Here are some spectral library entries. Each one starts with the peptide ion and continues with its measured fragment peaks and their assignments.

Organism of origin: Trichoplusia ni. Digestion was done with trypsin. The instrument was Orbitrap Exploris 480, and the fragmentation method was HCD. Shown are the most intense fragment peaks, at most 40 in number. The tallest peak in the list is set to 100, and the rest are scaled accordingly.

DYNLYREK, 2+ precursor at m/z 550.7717
<peaks>
120.081[8],
129.102[11] y1-H2O+,
136.076[37] Imm-Y,
143.118[7],
147.113[7] y1+,
179.049[6],
200.139[7],
233.092[4],
251.102[100] a2+,
278.114[5] int. YN,
279.097[16] b2+,
411.728[11] y6++,
432.257[8] y3+,
467.229[5],
480.591[18],
480.927[10],
493.259[11] y7++,
498.611[8],
501.926[5],
509.788[4],
518.273[4],
523.941[7],
529.613[47],
529.949[26],
545.270[6],
580.311[7],
595.320[34] y4+,
634.353[9],
640.853[4],
694.356[7],
698.387[5],
698.888[5],
708.403[33] y5+,
739.396[5],
788.398[6],
804.440[4] y6-H2O+,
805.418[20] y6-NH3+,
822.447[54] y6+,
833.413[6],
996.479[6]
</peaks>
Assignment confidence: very high, 99%

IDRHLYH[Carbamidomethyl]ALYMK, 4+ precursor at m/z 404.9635
<peaks>
129.102[59] y1-H2O+,
130.086[62] y1-NH3+,
136.076[75] Imm-Y,
147.113[48] y1+,
167.093[49],
247.645[25],
249.160[7],
261.643[11] b4++,
267.117[7],
278.153[17] y2+,
322.175[39],
331.507[94] b7+++,
355.187[11] b8+++,
381.199[13],
382.702[7],
383.548[16],
385.221[7] b3+,
393.216[7],
426.216[24],
440.214[35],
474.762[7],
475.732[37],
482.758[19],
491.743[10] y7++,
496.756[52] b7++,
501.921[33] y11+++,
518.277[21],
522.278[15] b4+,
532.275[100] b8++,
554.302[7] y4+,
574.819[10],
588.817[28] b9++,
599.810[8],
613.807[22],
625.338[14] y5+,
657.350[9],
670.851[8],
685.343[13],
798.426[12] b6+,
819.420[7] y6+
</peaks>
Assignment confidence: high, 90%

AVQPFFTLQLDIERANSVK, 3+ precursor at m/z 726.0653
<peaks>
120.081[51] Imm-F,
129.102[23] y1-H2O+,
130.086[17] y1-NH3+,
133.043[40],
143.118[100] a2+,
147.113[33] y1+,
159.092[12],
171.113[55] b2+,
213.087[25],
217.133[47] int. PF-CO,
245.128[45] int. PF,
299.171[36] b3+,
392.197[19] int. PFF,
448.220[15],
475.233[16],
493.244[18] int. PFFT,
628.276[29],
636.849[13] y11++,
663.358[30],
683.290[19],
693.390[20] y12++,
743.915[41] y13++,
796.372[20],
798.383[17],
817.450[43] y14++,
890.983[17] y15++,
895.434[54],
916.518[24] y8+,
931.003[15] y16-NH3++,
939.510[68] y16++,
940.010[97] y16++ M+1,
995.026[19] y17-NH3++,
1031.548[32] y9+,
1107.513[22],
1144.632[42] y10+,
1255.667[12] y11-NH3+,
1272.691[35] y11+,
1385.769[22] y12+,
1486.821[21] y13+,
1634.887[11]
</peaks>
Assignment confidence: very high, 99%